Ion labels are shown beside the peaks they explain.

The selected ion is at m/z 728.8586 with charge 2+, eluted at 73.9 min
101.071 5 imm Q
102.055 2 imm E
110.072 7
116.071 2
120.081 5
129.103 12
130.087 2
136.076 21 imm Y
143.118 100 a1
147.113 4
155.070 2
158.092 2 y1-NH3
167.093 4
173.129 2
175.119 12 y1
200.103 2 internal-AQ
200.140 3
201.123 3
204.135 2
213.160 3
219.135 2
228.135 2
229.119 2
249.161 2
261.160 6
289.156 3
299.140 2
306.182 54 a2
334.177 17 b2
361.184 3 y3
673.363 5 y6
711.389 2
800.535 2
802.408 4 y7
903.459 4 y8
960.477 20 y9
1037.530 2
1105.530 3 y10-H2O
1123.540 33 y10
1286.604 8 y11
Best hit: [+57.0215]-IYYGTEAQIGER
Probability: 85%
Other possibilities: another sequence or form, probability 15%
Mods: carbamidomethylation on the N-terminus | Elemental formula: C64H97N17O22 | Error: +2.2 ppm | Share of listed intensity explained: 79% | Bonds covered: 8 of 11 | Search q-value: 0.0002 | Protein: Protein-glutamine gamma-glutamyltransferase K (TGM1, P22735) | Location: 275-286 | Measured neutral mass: 1455.703 Da | Order not shown by the fragments: A7-I9, G10-E11

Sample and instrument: Sample species: Homo sapiens. The sample: material: skin stratum corneum (tape strip); clinical group: actinic keratosis lesion. The digest was prepared with trypsin. Acquisition details: instrument Q Exactive, fragmentation HCD.